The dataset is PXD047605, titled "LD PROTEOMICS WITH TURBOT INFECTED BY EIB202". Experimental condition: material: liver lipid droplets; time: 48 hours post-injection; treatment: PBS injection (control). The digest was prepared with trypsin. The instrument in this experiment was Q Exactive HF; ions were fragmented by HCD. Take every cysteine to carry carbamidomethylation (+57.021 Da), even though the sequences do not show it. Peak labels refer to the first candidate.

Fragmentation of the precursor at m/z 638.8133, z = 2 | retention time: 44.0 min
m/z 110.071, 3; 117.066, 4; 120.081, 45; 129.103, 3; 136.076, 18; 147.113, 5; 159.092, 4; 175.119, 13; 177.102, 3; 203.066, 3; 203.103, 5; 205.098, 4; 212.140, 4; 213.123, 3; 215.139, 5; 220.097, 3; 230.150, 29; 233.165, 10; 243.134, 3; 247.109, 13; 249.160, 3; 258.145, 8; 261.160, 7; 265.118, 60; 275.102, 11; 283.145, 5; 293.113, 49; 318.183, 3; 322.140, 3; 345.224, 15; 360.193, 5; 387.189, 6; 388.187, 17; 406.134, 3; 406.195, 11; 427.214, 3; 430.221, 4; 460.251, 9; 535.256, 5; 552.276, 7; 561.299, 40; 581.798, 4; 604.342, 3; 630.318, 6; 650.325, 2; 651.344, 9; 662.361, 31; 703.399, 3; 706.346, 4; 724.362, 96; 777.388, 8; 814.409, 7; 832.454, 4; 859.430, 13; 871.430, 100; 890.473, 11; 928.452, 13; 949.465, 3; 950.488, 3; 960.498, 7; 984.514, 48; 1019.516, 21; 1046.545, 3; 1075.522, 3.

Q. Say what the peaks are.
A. 175.119: y1; 345.224: y3; 460.251: y4; 561.299: y5; 724.362: y6; 871.430: y7; 984.514: y8; 293.113: b2; 406.195: b3; 706.346: y6-H2O; 427.214: y7-H2O 2+; 275.102: b2-H2O; 388.187: b3-H2O; 535.256: b4-H2O; 265.118: a2; 233.165: int LF-CO; 261.160: int LF; 387.189: int TDAV; 120.081: imm(F); 136.076: imm(Y)

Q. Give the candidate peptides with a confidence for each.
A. EYLFYTDAVR, 0.99

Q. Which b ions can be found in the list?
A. b2 and b3.

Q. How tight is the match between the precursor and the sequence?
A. We calculate m/z 638.8141, so the error is -1.2 ppm.

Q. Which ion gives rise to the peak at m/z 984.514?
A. m/z 984.514 corresponds to y8, i.e. the last 8 residues (LFYTDAVR), charge 1+.

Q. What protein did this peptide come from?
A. PX domain-containing protein (F2P81_020971, A0A6A4S6P2), residues 363 to 372; the same sequence is also encoded elsewhere (other genes: 2).